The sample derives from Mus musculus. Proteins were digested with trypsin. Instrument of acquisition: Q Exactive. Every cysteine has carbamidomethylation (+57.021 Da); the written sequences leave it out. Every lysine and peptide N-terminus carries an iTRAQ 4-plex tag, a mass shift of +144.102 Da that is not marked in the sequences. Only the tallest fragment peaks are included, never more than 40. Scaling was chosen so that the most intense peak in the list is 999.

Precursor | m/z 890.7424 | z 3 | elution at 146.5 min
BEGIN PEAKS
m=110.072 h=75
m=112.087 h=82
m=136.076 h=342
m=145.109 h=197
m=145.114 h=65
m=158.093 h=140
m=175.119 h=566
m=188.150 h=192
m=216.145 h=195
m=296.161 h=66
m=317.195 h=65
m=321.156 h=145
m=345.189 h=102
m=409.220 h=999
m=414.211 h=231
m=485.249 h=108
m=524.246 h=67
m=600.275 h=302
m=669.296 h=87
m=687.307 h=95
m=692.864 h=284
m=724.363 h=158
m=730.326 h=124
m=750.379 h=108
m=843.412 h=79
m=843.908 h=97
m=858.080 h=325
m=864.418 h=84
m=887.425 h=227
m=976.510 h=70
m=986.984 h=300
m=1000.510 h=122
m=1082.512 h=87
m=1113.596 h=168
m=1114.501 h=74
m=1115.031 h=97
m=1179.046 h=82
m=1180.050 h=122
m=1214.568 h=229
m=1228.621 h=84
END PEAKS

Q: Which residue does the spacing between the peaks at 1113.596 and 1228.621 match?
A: Delta = 115.025; match: aspartate (D) (residue mass 115.027).

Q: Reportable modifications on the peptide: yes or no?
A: Yes, record phosphorylation on S3.

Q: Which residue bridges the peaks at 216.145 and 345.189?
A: Observed 129.044, residue mass 129.043, matched to glutamate (E).

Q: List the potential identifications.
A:
1. AES[+79.9663]ADSLGSEDRDLLYSIDAYR | 0.99

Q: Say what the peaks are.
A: 112.087 imm. R-NH3; 136.076 imm. Y; 145.109 intact tag; 158.093 y1-NH3; 175.119 y1; 188.150 a1; 216.145 b1; 317.195 a2; 321.156 y2-NH3; 345.189 b2; 409.220 y3; 414.211 b3-H3PO4; 485.249 b4-H3PO4; 524.246 y4; 600.275 b5-H3PO4; 687.307 b6-H3PO4; 692.864 y11^2+; 724.363 y6; 730.326 b13-H3PO4^2+; 750.379 y12^2+; 843.412 b15-H3PO4^2+; 843.908 b15-H3PO4^2+ M+1; 858.080 prec-H3PO4^3+; 887.425 y7; 986.984 y17^2+; 1000.510 y8; 1082.512 b19-H3PO4^2+; 1113.596 y9; 1179.046 y21-H3PO4^2+; 1228.621 y10